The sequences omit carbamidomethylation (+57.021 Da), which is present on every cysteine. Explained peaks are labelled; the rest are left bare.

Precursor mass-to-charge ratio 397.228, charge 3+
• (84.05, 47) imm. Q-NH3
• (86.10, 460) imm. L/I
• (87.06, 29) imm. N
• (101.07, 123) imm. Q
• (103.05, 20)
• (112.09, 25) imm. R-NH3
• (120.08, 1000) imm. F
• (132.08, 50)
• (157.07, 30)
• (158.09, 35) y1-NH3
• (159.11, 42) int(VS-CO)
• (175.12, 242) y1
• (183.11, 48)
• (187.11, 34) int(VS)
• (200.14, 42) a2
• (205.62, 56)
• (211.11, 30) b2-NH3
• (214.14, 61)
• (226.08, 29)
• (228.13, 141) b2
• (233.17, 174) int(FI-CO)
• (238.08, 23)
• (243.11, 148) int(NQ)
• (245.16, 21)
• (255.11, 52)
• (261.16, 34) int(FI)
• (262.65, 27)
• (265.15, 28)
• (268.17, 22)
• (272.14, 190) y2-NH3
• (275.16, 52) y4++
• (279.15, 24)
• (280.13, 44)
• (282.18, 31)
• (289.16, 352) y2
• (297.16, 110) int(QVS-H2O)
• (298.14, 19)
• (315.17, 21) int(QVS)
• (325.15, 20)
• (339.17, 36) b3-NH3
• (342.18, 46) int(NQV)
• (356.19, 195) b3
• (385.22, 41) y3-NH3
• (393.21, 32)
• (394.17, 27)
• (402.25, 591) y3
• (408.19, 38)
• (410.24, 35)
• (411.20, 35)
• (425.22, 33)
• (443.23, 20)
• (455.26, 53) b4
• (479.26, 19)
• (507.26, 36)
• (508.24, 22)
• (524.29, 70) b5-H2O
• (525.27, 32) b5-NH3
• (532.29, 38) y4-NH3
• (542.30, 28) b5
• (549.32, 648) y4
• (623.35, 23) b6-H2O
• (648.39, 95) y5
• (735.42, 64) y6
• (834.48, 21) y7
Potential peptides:
1. LNQVSVFINR 0.99
Modifications: none | Monoisotopic mass: 1188.6615 Da | Explained intensity: 85% | Backbone bonds with an ion: 8 of 9 | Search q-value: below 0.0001 | From protein: Cytochrome c oxidase subunit 2 (cox2, A0A0E3SWY7) | Location: 202-211 | Protein's organism: Gibberella zeae | Measured neutral mass: 1188.662 Da | Stretches of unproven order: L1-N2

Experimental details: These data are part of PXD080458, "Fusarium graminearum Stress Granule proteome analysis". Material from Fusarium graminearum was analysed. Stress granule-enriched fraction separated by SDS-PAGE; bands excised and trypsin digested; EASY-nLC-1000 with PepMap C18, 90 min gradient; Q Exactive, positive mode, data-dependent top-10 HCD. Sample conditions: extract: stress granule-enriched fraction. The sample was digested using trypsin. MS/MS acquired on Q Exactive.